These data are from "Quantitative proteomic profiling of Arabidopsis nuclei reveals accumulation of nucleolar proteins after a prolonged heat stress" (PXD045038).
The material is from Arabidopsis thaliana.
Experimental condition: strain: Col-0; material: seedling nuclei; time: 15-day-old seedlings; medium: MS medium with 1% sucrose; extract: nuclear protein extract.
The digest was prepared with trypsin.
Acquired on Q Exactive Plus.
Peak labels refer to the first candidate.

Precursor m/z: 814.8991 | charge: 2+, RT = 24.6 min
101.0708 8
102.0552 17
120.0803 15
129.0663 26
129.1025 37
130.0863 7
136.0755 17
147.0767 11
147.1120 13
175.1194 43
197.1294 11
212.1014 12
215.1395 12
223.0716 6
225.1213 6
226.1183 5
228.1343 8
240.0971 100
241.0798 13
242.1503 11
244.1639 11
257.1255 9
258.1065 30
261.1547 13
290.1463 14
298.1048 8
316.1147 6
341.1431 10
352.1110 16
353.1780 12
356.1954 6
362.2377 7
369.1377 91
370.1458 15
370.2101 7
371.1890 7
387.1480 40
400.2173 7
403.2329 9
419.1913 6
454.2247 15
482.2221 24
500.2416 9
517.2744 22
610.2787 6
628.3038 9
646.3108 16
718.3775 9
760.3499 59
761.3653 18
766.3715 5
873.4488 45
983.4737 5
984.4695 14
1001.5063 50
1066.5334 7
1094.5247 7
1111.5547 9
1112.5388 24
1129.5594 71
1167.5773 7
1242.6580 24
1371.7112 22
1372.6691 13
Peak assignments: y1 +R 175.1194 | y2 +D 290.1463 | y3 +L 403.2329 | y4 +N 517.2744 | y5 +E 646.3108 | y6 +N 760.3499 | y7 +L 873.4488 | y8 +Q 1001.5063 | y9 +Q 1129.5594 | y10 +I 1242.6580 | y11 +E 1371.7112 | b2 +EQ 258.1065 | b3 +E 387.1480 | b4 +I 500.2416 | b5 +Q 628.3038 | b8 +QLN 983.4737 | b9 +E 1112.5388 | y8-NH3 984.4695 | y9-H2O 1111.5547 | b2-H2O 240.0971 | b2-NH3 241.0798 | b3-H2O 369.1377 | b4-H2O 482.2221 | b5-H2O 610.2787 | b9-H2O 1094.5247 | a1 102.0552 | internal-LN 228.1343 | internal-IQ 242.1503 | internal-QQ 257.1255 | internal-QLN 356.1954 | internal-IQQ 370.2101 | imm Q 101.0708
Top candidate: EQEIQQLNENLDR, probability 0.99
Molecular formula: C66H109N21O27 | Calculated mass: 1627.7802 Da | Intensity explained: 69% | Bond coverage: 11 of 12 | Precursor neutral mass: 1627.784 Da